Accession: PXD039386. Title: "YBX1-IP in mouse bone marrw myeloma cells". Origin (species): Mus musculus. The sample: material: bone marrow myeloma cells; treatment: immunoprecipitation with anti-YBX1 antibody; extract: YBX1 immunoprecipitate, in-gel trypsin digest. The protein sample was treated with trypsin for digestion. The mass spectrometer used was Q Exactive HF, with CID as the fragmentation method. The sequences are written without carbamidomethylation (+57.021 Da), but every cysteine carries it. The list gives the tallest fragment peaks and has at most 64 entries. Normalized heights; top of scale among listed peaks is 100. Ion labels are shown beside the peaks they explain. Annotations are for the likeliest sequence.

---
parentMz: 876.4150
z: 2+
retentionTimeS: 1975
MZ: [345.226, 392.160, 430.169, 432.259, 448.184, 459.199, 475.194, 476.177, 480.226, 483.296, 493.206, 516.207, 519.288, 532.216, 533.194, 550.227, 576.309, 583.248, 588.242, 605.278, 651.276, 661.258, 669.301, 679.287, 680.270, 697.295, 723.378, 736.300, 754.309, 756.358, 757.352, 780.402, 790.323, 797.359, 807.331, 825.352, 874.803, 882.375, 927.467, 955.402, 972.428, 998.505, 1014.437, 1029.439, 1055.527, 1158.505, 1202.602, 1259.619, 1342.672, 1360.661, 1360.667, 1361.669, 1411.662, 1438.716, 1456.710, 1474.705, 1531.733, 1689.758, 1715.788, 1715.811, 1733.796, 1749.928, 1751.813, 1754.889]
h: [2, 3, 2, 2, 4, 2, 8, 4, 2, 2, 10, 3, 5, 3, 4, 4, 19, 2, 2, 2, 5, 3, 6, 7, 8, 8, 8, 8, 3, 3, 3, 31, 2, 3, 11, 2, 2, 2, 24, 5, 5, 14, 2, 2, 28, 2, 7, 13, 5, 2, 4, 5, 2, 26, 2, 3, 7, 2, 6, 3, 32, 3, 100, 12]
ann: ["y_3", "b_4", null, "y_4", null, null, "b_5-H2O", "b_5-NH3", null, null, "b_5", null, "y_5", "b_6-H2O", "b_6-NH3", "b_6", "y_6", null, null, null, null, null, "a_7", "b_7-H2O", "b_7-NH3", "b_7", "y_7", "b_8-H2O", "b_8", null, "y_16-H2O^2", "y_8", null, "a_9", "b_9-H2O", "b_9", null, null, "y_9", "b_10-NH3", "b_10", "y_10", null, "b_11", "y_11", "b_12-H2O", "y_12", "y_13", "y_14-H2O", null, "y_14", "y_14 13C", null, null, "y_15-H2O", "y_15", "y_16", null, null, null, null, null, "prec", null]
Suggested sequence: GYGNTGFGAFGFGSSGIR
Confidence: 99%
PTMs: none; Molecular formula: C79H110N22O24; Error: +5.2 ppm; Intensity explained: 75%; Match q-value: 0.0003; Protein: Keratin-associated protein 15-1 (Krtap15-1, Q9QZU5); Organism: Mus musculus; Observed mass: 1750.815 Da; Cleavage: one end was not made by the enzyme; Stretches of unproven order: G1-Y2, G16-R18